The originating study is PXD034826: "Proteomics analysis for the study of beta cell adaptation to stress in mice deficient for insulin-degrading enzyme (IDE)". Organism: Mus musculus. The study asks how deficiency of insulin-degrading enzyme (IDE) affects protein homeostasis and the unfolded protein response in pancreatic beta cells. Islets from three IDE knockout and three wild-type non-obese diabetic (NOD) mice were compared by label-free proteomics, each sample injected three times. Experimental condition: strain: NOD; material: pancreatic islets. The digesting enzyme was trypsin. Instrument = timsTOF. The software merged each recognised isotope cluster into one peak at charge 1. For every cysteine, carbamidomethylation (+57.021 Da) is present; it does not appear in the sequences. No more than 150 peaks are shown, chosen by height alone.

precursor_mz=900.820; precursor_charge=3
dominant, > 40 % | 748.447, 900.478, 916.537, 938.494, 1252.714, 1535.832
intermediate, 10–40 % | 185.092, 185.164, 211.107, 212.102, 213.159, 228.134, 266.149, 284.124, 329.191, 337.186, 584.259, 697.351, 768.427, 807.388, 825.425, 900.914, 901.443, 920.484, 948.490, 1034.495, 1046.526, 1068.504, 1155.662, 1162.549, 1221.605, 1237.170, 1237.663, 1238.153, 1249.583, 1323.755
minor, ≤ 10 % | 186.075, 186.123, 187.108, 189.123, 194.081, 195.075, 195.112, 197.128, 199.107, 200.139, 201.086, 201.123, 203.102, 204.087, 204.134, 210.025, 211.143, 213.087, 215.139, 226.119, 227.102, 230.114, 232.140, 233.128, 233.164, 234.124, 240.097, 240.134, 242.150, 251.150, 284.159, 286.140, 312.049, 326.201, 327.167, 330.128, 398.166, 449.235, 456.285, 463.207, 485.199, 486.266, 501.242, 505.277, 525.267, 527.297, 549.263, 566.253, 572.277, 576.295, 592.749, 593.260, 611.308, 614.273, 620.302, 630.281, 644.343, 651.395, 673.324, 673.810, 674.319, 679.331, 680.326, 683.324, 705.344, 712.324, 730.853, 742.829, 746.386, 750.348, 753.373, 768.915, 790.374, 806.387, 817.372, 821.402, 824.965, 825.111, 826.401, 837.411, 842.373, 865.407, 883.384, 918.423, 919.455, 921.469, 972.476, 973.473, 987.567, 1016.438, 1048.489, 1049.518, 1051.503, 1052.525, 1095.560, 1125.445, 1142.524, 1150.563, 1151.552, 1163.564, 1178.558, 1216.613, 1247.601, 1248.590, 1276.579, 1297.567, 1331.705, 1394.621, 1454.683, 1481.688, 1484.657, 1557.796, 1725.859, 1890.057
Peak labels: a2 = 200.139, b2-NH3 = 211.107, b2 = 228.134, y2 = 232.140, internal-PAA = 240.134, internal-APP = 266.149, internal-PGE = 284.124, y6++ = 326.201, y3 = 329.191, internal-APPA = 337.186, internal-PGEN = 398.166, internal-PGENS = 485.199, internal-PPAAPA = 505.277, internal-PDAPPA = 549.263, y6 = 651.395, b7 = 712.324, y7 = 748.447, y16++ = 768.427, y17++ = 824.965, y25+++ = 825.111, y9 = 916.537, y10 = 987.567, b10 = 1052.525, y12 = 1155.662, y25++ = 1237.170, y25++ M+1 = 1237.663, y13 = 1252.714, y14 = 1323.755, y16 = 1535.832, y19 = 1890.057
Proposed sequence: VQPGENSVLQLPDAPPAAPAPPPKPGR (prob. 90%)
Elemental formula: C121H194N34O36 | Explained intensity: 39% | Backbone bonds with an ion: 14 of 26 | Protein match: V-set and transmembrane domain-containing protein 2-like protein (Vstm2l, A2ACD2) | Measured neutral mass: 2699.438 Da